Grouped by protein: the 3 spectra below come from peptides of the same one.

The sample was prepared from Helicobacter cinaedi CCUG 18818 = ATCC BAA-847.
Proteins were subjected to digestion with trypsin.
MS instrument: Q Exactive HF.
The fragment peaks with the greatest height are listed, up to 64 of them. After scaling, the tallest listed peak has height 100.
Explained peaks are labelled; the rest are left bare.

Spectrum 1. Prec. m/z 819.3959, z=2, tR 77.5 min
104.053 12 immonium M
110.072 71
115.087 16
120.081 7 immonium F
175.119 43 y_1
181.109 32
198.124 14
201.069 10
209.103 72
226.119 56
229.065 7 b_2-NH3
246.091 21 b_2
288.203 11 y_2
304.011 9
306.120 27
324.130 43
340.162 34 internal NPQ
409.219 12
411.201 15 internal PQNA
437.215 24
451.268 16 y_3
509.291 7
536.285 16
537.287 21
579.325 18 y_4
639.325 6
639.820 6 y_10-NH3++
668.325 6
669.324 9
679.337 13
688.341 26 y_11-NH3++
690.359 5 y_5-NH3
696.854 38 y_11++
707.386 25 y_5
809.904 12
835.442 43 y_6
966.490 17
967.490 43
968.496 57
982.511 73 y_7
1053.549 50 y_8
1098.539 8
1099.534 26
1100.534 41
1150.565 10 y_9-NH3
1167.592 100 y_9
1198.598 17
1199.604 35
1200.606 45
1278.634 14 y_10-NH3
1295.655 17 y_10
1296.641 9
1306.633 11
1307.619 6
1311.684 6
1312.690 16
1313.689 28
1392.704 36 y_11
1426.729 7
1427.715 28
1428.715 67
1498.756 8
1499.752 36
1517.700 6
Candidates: {"MNPQNAFQQQYIR": "secure, 99%"}

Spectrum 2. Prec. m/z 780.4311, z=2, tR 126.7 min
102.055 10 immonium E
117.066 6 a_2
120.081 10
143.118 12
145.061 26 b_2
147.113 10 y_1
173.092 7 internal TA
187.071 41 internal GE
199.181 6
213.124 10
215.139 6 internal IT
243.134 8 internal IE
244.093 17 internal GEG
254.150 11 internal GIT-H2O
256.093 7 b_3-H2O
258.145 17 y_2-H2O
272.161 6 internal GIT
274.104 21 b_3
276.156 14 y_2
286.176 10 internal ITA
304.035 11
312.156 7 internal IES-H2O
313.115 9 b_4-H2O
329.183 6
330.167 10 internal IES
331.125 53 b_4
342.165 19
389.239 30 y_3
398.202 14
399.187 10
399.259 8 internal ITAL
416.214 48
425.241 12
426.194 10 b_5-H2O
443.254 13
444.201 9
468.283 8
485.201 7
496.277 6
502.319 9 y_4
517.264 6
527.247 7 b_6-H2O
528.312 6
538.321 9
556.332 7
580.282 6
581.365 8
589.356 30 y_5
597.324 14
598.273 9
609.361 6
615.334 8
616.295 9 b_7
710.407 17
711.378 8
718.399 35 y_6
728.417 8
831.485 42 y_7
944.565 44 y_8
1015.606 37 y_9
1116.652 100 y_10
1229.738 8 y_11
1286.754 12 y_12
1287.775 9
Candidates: {"SGEGITALIESIIEK": "secure, 99%"}

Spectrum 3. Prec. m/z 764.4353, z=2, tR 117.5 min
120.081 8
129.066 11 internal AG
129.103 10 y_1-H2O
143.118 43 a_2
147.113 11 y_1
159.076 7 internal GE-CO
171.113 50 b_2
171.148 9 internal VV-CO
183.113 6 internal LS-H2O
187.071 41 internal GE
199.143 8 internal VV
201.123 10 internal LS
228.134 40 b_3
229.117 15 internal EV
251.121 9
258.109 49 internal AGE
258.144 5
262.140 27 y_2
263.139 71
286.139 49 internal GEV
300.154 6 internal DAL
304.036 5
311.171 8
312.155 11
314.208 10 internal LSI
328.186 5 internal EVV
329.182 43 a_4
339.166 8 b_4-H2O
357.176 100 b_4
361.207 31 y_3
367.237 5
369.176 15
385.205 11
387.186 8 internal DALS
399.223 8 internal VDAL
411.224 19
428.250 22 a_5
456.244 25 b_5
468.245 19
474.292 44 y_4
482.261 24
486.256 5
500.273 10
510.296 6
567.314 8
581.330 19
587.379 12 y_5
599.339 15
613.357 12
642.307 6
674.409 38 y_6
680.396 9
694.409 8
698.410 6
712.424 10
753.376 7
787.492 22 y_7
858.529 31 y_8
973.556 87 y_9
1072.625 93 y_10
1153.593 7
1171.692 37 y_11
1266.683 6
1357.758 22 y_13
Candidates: {"VAGEVVDALSIIVDK": "secure, 99%"}

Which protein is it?
Elongation factor 4 (lepA, A0AAI8QGQ8).

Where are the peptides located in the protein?
MNPQNAFQQQYIR (1-13), SGEGITALIESIIEK (172-186), VAGEVVDALSIIVDK (496-510).

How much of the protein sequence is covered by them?
43 of 605 residues; coverage 7%.